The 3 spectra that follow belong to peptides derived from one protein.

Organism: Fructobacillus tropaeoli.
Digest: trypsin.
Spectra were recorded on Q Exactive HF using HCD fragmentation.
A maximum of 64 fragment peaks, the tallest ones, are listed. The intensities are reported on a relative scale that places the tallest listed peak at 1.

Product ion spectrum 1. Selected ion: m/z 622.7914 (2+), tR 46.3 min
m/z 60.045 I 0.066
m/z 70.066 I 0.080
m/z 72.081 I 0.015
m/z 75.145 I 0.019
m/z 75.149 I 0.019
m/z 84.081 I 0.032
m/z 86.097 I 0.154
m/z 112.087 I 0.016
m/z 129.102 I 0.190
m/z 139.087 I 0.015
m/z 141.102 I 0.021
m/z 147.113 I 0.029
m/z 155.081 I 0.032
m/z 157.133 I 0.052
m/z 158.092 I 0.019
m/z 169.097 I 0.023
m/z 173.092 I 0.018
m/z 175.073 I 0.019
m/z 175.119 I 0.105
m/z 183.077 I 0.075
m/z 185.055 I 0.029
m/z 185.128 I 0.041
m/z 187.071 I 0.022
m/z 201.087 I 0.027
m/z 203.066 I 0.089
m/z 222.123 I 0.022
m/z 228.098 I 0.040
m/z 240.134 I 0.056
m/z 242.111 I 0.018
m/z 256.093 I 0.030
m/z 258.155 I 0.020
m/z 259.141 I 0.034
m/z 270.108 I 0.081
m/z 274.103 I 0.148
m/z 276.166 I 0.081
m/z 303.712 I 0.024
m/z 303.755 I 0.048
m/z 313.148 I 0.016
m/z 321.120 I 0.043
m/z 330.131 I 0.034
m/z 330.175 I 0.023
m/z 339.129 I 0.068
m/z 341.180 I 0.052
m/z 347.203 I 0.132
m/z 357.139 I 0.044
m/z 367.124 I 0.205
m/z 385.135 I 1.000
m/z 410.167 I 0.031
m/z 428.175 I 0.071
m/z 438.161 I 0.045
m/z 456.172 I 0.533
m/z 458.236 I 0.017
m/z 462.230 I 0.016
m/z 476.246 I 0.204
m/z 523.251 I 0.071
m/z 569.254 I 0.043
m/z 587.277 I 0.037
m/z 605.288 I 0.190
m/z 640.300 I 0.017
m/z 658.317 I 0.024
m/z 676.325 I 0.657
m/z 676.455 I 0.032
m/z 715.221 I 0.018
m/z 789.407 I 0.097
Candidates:
1. [Gln->pyro-Glu]-QASDAIAEEATR (confidence 0.99)
Interpreted peaks:
175.119 y1
276.166 y2
347.203 y3
476.246 y4
605.288 y5
676.325 y6
789.407 y7
183.077 b2
270.108 b3
385.135 b4
456.172 b5
569.254 b6
158.092 y1-NH3
258.155 y2-H2O
259.141 y2-NH3
330.175 y3-NH3
458.236 y4-H2O
587.277 y5-H2O
658.317 y6-H2O
367.124 b4-H2O
438.161 b5-H2O
155.081 a2
242.111 a3
357.139 a4
428.175 a5
157.133 AI-CO internal
173.092 AT internal
175.073 SD-CO internal
185.055 SD-H2O internal
185.128 AI internal
187.071 DA internal
201.087 AE internal
203.066 SD internal
256.093 ASD-H2O internal
274.103 ASD internal
330.131 AEE internal
60.045 imm(S)
86.097 imm(L/I)
112.087 imm(R-NH3)

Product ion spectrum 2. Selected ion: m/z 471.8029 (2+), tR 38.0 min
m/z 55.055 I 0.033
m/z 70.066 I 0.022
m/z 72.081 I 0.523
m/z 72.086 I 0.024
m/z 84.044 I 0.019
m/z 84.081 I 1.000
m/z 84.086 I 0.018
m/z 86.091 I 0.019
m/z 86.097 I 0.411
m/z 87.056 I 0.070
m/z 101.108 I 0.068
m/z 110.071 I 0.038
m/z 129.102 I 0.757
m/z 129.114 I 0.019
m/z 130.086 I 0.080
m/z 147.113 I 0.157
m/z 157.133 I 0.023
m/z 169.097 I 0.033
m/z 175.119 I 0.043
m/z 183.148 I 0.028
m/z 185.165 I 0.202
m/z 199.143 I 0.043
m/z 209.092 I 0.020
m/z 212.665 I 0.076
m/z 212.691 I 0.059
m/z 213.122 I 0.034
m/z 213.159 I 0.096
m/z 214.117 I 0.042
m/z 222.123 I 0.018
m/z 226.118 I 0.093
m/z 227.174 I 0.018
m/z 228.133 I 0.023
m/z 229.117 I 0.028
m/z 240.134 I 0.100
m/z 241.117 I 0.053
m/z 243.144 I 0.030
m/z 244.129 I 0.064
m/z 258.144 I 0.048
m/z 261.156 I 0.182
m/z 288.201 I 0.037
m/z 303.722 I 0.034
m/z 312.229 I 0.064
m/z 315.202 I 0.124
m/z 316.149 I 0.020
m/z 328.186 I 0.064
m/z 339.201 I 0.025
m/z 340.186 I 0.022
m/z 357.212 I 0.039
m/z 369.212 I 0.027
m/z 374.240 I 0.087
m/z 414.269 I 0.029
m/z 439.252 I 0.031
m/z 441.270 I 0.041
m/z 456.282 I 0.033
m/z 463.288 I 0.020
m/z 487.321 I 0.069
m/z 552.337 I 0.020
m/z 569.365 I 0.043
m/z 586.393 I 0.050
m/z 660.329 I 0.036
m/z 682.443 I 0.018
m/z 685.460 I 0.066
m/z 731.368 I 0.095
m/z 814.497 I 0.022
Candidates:
1. KEVVLLNK (confidence 0.99)
Interpreted peaks:
147.113 y1
261.156 y2
374.240 y3
487.321 y4
586.393 y5
685.460 y6
814.497 y7
258.144 b2
357.212 b3
456.282 b4
569.365 b5
682.443 b6
129.102 y1-H2O
130.086 y1-NH3
243.144 y2-H2O
244.129 y2-NH3
240.134 b2-H2O
241.117 b2-NH3
339.201 b3-H2O
340.186 b3-NH3
439.252 b4-NH3
552.337 b5-NH3
101.108 a1
463.288 precursor-NH3²⁺
312.229 VVL internal
328.186 EVV internal
441.270 EVVL internal
72.081 imm(V)
84.044 imm(E-H2O)
84.081 imm(K-NH3)
86.097 imm(L/I)
87.056 imm(N)

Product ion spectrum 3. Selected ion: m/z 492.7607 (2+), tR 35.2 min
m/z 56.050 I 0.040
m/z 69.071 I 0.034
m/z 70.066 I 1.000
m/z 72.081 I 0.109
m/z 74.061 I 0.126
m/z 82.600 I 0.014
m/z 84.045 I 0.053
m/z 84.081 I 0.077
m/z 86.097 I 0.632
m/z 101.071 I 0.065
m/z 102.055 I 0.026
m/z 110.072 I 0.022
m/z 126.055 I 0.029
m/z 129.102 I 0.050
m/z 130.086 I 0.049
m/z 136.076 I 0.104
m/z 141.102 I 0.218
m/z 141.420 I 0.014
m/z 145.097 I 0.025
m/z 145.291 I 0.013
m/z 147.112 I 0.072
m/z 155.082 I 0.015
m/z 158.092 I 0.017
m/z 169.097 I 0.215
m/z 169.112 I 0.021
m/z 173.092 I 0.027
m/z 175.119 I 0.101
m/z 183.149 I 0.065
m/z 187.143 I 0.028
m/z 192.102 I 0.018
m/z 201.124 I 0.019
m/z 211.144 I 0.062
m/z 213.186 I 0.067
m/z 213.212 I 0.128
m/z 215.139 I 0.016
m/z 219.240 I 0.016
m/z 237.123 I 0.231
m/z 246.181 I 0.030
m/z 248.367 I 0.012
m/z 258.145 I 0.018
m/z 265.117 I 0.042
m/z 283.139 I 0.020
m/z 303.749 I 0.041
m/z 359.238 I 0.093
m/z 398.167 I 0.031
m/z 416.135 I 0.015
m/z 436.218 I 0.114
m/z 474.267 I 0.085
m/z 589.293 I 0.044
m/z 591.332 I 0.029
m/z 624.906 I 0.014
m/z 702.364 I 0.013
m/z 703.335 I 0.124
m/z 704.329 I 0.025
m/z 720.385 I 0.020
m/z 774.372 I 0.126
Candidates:
1. IPANDDAIR (confidence 0.99)
Interpreted peaks:
175.119 y1
359.238 y3
474.267 y4
589.293 y5
703.335 y6
774.372 y7
436.218 y8²⁺
211.144 b2
158.092 y1-NH3
183.149 a2
141.102 PA-CO internal
169.097 PA internal
283.139 PAN internal
398.167 PAND internal
70.066 imm(P)
86.097 imm(L/I)

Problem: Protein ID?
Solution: Small ribosomal subunit protein uS2 (rpsB, A0A3F3H1K1).

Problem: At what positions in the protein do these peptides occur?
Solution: QASDAIAEEATR (75-86), KEVVLLNK (132-139), IPANDDAIR (200-208).

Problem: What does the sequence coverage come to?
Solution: 29 of 257 amino acid residues (11%).